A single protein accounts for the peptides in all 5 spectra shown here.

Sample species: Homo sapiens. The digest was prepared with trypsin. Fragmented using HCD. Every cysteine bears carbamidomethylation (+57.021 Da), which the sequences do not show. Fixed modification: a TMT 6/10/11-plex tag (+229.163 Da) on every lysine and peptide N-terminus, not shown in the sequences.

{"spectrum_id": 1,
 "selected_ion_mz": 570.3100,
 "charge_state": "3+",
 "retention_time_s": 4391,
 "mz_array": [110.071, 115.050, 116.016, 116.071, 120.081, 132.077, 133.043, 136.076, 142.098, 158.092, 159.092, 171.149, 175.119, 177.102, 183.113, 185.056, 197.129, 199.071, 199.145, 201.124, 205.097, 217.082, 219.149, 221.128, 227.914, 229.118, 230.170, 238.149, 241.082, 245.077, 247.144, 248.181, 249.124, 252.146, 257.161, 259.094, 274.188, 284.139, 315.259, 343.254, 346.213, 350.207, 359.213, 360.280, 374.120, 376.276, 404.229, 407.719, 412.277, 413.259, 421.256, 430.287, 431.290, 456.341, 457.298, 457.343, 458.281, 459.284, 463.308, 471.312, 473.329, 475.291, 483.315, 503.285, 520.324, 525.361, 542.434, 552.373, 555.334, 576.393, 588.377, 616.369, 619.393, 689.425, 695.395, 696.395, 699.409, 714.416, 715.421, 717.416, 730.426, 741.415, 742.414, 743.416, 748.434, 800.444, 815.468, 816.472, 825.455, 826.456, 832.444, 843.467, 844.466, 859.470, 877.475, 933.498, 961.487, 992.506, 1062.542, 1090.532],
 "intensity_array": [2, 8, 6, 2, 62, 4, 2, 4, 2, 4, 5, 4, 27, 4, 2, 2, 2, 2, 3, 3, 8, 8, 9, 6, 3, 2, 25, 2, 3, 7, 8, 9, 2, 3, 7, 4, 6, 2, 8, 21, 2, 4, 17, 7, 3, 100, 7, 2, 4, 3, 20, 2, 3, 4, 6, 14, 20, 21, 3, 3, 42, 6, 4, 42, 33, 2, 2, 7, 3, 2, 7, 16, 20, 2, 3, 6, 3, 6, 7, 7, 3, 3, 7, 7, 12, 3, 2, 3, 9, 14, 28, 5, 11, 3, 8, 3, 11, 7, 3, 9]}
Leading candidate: LCLTDEEVVFVR (prob. 99%)
Fragment annotation:
ion	m/z
imm(F)	120.081
imm(C(cam))	133.043
y1-NH3	158.092
internal VV-CO	171.149
y1	175.119
internal TD-H2O	199.071
internal VV	199.145
internal EV-CO	201.124
internal TD	217.082
internal VF-CO	219.149
internal EV	229.118
intact tag	230.170
internal EE-H2O	241.082
internal DE	245.077
internal VF	247.144
y2-NH3	257.161
internal EE	259.094
y2	274.188
a1	315.259
b1	343.254
internal VVF	346.213
internal DEE	374.120
y3-NH3	404.229
y3	421.256
a2	475.291
b2	503.285
y4	520.324
a3	588.377
b3	616.369
y5	619.393
a4	689.425
b4-H2O	699.409
b4	717.416
y6-H2O	730.426
y6	748.434
b5	832.444
y7-H2O	859.470
y7	877.475
a6	933.498
b6	961.487
y8	992.506
a7	1062.542
b7	1090.532

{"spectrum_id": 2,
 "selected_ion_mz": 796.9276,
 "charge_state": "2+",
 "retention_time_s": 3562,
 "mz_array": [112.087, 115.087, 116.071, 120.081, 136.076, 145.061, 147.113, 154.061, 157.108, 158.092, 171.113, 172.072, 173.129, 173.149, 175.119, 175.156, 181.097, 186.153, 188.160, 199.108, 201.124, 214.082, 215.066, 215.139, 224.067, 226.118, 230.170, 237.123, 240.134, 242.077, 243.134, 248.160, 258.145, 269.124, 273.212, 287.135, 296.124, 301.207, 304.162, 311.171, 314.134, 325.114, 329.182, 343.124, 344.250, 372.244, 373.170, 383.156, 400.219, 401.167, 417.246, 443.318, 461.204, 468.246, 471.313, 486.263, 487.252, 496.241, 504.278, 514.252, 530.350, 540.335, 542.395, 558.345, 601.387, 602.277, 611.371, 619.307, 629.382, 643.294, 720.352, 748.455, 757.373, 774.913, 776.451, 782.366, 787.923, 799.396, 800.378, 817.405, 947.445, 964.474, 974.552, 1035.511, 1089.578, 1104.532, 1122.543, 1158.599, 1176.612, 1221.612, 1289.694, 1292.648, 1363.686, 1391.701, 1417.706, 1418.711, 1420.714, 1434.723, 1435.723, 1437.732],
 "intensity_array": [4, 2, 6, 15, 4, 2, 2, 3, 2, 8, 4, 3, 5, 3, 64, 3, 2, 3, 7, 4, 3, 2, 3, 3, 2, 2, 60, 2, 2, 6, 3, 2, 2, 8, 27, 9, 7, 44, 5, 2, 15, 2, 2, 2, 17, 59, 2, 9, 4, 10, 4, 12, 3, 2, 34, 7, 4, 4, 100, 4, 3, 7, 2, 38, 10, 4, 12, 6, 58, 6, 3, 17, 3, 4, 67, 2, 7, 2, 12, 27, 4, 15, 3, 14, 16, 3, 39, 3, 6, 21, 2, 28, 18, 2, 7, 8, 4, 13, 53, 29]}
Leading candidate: AAVSAFPTDSLER (prob. 99%)
Fragment annotation:
ion	m/z
imm(R-NH3)	112.087
imm(F)	120.081
y1-H2O	157.108
y1-NH3	158.092
internal AV	171.113
internal SL-CO	173.129
y1	175.119
internal PT-H2O	181.097
internal PT	199.108
internal SL	201.124
internal LE-CO	215.139
intact tag	230.170
internal AVS-H2O	240.134
internal LE	243.134
internal AVS	258.145
a1	273.212
y2-NH3	287.135
internal PTD-H2O	296.124
b1	301.207
y2	304.162
internal PTD	314.134
internal AVSA	329.182
a2	344.250
b2	372.244
y3-NH3	400.219
internal PTDS	401.167
y3	417.246
a3	443.318
internal FPTD	461.204
b3	471.313
y4-H2O	486.263
y4-NH3	487.252
y4	504.278
internal PTDSL	514.252
a4	530.350
b4-H2O	540.335
b4	558.345
a5	601.387
y5-NH3	602.277
b5-H2O	611.371
y5	619.307
b5	629.382
internal PTDSLE	643.294
y6	720.352
a6	748.455
b6	776.451
precursor-H2O(2+)	787.923
y7-H2O	799.396
y7-NH3	800.378
y7	817.405
y8-NH3	947.445
y8	964.474
b8	974.552
y9	1035.511
b9	1089.578
y10-H2O	1104.532
y10	1122.543
b10-H2O	1158.599
b10	1176.612
y11	1221.612
b11	1289.694
y12	1292.648

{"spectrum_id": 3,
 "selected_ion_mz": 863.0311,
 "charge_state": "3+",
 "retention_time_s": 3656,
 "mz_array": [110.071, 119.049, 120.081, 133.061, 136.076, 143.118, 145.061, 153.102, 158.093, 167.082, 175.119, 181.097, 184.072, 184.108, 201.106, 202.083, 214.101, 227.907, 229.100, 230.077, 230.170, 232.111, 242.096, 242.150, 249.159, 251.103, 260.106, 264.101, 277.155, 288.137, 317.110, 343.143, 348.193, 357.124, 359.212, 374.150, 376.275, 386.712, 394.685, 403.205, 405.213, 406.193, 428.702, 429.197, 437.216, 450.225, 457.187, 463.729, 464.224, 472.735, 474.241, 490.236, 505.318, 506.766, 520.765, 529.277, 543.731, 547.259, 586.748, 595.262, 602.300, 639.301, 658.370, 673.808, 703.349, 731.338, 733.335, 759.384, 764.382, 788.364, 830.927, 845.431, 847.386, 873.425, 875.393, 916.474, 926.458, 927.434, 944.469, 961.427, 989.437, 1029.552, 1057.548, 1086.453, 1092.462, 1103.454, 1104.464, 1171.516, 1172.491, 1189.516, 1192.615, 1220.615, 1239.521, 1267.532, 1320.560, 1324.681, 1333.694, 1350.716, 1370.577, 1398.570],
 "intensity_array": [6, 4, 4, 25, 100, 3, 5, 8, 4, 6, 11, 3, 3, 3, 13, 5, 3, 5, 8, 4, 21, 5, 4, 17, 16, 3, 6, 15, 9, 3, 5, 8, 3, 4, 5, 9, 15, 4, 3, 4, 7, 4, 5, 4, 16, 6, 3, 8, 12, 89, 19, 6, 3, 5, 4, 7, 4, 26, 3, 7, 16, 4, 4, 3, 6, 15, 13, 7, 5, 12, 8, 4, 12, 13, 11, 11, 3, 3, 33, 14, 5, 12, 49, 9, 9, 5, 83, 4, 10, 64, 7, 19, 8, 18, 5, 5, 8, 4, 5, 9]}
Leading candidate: EDQEGSGGDYMPMNNWGSGNGR (prob. 99%)
Fragment annotation:
ion	m/z
imm(Y)	136.076
internal GS	145.061
y1-NH3	158.093
y1	175.119
internal GSG-H2O	184.072
internal MP-CO	201.106
internal GSG	202.083
internal MP	229.100
internal GGD	230.077
intact tag	230.170
internal SGGD	317.110
internal PMN	343.143
b1	359.212
y4	403.205
internal PMNN	457.187
b2	474.241
y5	490.236
y6	547.259
y11-NH3(2+)	586.748
y11(2+)	595.262
b3	602.300
a4	703.349
b4	731.338
y7	733.335
b5	788.364
y8	847.386
b6	875.393
y9	961.427
b8	989.437
b9-H2O	1086.453
y10	1092.462
b9	1104.464
y11-H2O	1171.516
y11-NH3	1172.491
y11	1189.516
b10	1267.532
y12	1320.560
a11	1370.577
b11	1398.570

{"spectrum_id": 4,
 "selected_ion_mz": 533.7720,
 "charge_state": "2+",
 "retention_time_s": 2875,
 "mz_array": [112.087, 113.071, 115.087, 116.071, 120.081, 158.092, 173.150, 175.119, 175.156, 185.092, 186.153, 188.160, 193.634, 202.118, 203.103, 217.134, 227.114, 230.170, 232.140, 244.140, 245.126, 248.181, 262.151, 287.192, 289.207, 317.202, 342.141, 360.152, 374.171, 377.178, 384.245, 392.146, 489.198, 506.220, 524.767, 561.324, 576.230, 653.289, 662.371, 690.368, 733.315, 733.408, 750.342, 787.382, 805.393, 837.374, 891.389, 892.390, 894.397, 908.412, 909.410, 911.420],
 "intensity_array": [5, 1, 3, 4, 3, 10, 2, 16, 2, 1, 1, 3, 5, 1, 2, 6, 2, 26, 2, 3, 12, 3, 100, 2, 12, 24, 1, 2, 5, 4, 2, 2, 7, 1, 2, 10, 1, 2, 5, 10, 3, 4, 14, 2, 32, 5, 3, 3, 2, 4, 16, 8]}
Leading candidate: SPFEDSR (prob. 99%)
Fragment annotation:
ion	m/z
imm(R-NH3)	112.087
imm(F)	120.081
y1-NH3	158.092
y1	175.119
intact tag	230.170
y2-H2O	244.140
y2-NH3	245.126
y2	262.151
a1	289.207
b1	317.202
y3-NH3	360.152
internal PFE	374.171
y3	377.178
internal FED	392.146
y4-NH3	489.198
y4	506.220
precursor-H2O(2+)	524.767
b3	561.324
internal PFEDS	576.230
y5	653.289
a4	662.371
b4	690.368
y6-NH3	733.315
y6	750.342
b5-H2O	787.382
b5	805.393

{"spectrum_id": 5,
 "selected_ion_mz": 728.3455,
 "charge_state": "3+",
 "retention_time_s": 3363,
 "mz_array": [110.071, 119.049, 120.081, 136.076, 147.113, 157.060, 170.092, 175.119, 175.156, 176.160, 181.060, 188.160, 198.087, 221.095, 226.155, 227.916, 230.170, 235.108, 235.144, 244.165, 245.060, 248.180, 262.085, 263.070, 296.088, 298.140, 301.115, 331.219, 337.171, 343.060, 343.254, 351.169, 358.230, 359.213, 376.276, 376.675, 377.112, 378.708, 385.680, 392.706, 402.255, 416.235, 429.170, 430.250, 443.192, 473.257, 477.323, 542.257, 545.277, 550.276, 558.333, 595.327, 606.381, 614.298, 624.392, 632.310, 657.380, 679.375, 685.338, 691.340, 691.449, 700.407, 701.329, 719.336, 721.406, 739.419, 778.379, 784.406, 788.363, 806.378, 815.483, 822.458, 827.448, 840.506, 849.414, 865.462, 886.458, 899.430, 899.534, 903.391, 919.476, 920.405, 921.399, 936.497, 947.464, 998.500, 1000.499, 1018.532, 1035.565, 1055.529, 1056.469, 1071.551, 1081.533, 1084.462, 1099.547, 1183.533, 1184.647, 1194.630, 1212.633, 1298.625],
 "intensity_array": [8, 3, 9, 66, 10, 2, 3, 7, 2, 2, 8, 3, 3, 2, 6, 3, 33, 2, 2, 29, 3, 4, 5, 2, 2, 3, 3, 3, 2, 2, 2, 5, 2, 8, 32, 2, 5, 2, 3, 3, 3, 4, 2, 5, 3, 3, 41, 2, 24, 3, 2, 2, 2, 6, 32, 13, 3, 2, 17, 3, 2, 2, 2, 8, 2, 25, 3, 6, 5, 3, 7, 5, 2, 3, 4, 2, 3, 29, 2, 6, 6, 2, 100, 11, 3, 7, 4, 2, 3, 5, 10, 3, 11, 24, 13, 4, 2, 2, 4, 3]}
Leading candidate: EADSSSDYVNM[Oxidation]DFTK (prob. 99%)
Fragment annotation:
ion	m/z
imm(F)	120.081
imm(Y)	136.076
intact tag	230.170
internal NM[Oxidation]	262.085
internal M[Oxidation]D	263.070
a1	331.219
b1	359.213
y1	376.276
internal NM[Oxidation]D	377.112
a2	402.255
b2	430.250
y2	477.323
b3	545.277
y3-H2O	606.381
b4-H2O	614.298
y3	624.392
b4	632.310
b5-H2O	701.329
b5	719.336
y4-H2O	721.406
y4	739.419
a6	778.379
b6-H2O	788.363
b6	806.378
y5-CH4SO	822.458
y5	886.458
b7-H2O	903.391
b7	921.399
y6-CH4SO	936.497
y6	1000.499
y7-CH4SO	1035.565
a8	1056.469
b8	1084.462
b9	1183.533

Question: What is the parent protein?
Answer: Insulin receptor substrate 4 (IRS4, O14654).

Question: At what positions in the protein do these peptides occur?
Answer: LCLTDEEVVFVR (256-267), EDQEGSGGDYMPMNNWGSGNGR (478-499), SPFEDSR (735-741), EADSSSDYVNMDFTK (914-928), AAVSAFPTDSLER (1098-1110).

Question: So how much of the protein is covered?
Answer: Coverage: 69 of 1257 residues, 5%.